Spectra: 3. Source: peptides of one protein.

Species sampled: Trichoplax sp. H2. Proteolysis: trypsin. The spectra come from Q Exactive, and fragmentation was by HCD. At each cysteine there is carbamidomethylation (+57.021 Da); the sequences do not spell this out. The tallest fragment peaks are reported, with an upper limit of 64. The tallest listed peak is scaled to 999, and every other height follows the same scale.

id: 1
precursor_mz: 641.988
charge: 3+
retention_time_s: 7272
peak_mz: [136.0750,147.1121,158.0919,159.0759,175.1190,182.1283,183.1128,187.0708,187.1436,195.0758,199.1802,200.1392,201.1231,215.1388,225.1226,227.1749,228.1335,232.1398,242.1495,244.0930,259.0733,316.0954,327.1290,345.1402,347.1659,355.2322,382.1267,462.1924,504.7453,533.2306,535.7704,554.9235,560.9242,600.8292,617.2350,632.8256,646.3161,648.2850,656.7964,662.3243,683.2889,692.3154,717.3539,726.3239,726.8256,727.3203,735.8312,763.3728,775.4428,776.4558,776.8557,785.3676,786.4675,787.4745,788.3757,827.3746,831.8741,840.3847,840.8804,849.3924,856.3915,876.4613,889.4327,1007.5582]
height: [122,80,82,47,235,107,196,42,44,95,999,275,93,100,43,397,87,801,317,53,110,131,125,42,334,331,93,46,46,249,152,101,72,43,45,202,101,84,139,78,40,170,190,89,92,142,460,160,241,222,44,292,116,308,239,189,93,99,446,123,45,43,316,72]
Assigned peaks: 175.12 [y1 +R], 232.14 [y2 +G], 347.17 [y3 +D], 462.19 [y4 +D], 533.23 [y5 +A], 646.32 [y6 +L], 717.35 [y7 +A], 889.43 [y9 +TA], 656.80 [y13++], 692.32 [y14++ +A], 735.83 [y15++ +S], 785.37 [y16++ +V], 849.39 [y17++ +Q], 227.17 [b2 +II], 355.23 [b3 +Q], 158.09 [y1-NH3], 504.75 [y10-H2O++], 648.29 [y13-NH3++], 726.83 [y15-H2O++], 727.32 [y15-NH3++], 776.86 [y16-NH3++], 840.38 [y17-H2O++], 840.88 [y17-NH3++], 199.18 [a2], 159.08 [internal-SA], 187.07 [internal-AD], 200.14 [internal-QV-CO], 228.13 [internal-QV], 242.15 [internal-IQ], 244.09 [internal-AGD]
Sequences that fit:
1) IIQVSAGDNHTAALADDGR (confidence 0.99)

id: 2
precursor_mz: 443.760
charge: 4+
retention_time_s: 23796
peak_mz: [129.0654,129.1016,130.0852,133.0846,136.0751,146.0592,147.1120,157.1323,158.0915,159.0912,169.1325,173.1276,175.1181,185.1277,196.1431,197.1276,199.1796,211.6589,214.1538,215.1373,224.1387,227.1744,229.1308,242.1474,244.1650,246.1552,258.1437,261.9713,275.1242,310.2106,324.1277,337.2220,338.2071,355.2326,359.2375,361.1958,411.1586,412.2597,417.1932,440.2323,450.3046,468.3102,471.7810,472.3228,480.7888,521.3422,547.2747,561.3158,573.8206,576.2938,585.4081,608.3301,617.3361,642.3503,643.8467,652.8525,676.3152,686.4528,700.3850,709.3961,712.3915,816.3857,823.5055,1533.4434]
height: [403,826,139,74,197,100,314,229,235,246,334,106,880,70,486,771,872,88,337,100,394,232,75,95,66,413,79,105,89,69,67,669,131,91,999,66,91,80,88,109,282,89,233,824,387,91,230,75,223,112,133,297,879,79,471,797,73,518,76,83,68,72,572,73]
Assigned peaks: 175.12 [y1 +R], 246.16 [y2 +A], 359.24 [y3 +L], 472.32 [y4 +I], 585.41 [y5 +L], 686.45 [y6 +T], 823.51 [y7 +H], 412.26 [y7++], 480.79 [y8++ +H], 573.82 [y10++ +GE], 617.34 [y11++ +S], 652.85 [y12++ +A], 709.40 [y13++ +I], 242.15 [b2 +QI], 355.23 [b3 +L], 158.09 [y1-NH3], 229.13 [y2-NH3], 471.78 [y8-H2O++], 608.33 [y11-H2O++], 643.85 [y12-H2O++], 700.39 [y13-H2O++], 224.14 [b2-H2O], 337.22 [b3-H2O], 338.21 [b3-NH3], 450.30 [b4-H2O], 521.34 [b5-H2O], 214.15 [a2], 157.13 [internal-IA-CO], 185.13 [internal-IA], 197.13 [internal-TL-H2O], 199.18 [internal-IL-CO], 215.14 [internal-TL], 227.17 [internal-IL], 275.12 [internal-HH], 324.13 [internal-GEH], 411.16 [internal-SGEH]
Sequences that fit:
1) QILIASGEHHTLILAR (confidence 0.99)

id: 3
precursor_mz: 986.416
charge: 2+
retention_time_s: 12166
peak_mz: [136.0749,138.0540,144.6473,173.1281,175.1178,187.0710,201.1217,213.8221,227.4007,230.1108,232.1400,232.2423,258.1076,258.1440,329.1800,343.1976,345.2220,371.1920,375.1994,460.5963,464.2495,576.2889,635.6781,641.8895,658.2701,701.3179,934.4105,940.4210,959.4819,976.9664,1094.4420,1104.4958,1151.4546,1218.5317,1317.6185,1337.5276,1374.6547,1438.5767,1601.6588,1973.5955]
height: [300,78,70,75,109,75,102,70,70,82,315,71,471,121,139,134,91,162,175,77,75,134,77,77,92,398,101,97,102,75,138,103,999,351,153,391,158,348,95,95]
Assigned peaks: 175.12 [y1 +R], 232.14 [y2 +G], 345.22 [y3 +L], 576.29 [y5 +CA], 934.41 [y8 +NDE], 1094.44 [y9 +C], 1151.45 [y10 +G], 1337.53 [y11 +W], 1438.58 [y12 +T], 1601.66 [y13 +Y], 258.11 [b3 +AGE], 371.19 [b4 +I], 230.11 [a3], 343.20 [a4], 187.07 [internal-GE], 136.07 [imm Y]
Sequences that fit:
1) AGEIYTWGCNDECALGR (confidence 0.99)
Probably mixed in: SLGYAYVNFQQPNDAER, 2+, precursor 986.46. Ions: 201.12 [b2], 258.14 [b3], 375.20 [y3], 701.32 [y6], 1317.62 [y11]

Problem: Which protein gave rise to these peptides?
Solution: RCC1-like domain-containing protein (TRIADDRAFT_58118, B3S0X4, Trichoplax adhaerens).

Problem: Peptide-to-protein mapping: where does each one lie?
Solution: AGEIYTWGCNDECALGR (89-105), IIQVSAGDNHTAALADDGR (128-146), QILIASGEHHTLILAR (307-322).

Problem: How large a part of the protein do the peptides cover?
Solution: That is 52 of 429 residues, so 12%.